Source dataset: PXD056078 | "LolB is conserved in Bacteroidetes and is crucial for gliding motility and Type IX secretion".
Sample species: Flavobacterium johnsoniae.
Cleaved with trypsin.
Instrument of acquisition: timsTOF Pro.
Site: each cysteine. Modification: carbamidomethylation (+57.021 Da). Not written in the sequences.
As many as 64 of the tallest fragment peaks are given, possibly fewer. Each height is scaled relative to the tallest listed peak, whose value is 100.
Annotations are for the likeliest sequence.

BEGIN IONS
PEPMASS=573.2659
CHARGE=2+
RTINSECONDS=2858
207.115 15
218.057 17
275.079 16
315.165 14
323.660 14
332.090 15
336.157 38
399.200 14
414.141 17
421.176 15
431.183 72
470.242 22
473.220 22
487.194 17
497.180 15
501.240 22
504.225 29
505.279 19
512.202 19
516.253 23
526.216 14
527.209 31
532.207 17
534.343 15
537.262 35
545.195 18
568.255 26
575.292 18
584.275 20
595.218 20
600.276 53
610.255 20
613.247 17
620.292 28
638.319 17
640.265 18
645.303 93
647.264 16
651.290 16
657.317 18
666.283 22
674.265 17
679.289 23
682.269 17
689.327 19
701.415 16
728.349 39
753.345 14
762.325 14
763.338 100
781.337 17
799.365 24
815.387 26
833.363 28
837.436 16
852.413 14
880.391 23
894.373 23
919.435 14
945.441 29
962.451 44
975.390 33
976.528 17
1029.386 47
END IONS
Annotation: 640.265 -> y5, 336.157 -> b3, 666.283 -> b6, 679.289 -> y6-H2O, 762.325 -> b7-H2O, 962.451 -> b9-H2O, 207.115 -> a2
Best match: SFTLGCNVTF (0.90)
Formula: C51H76N12O16S
Calculated mass: 1144.5223 Da
Error: -4.4 ppm
Share of listed intensity explained: 11%
Bond coverage: 3 of 9
Neutral mass: 1144.517 Da
Stretches of unproven order: S1-T3, L4-G5, N7-F10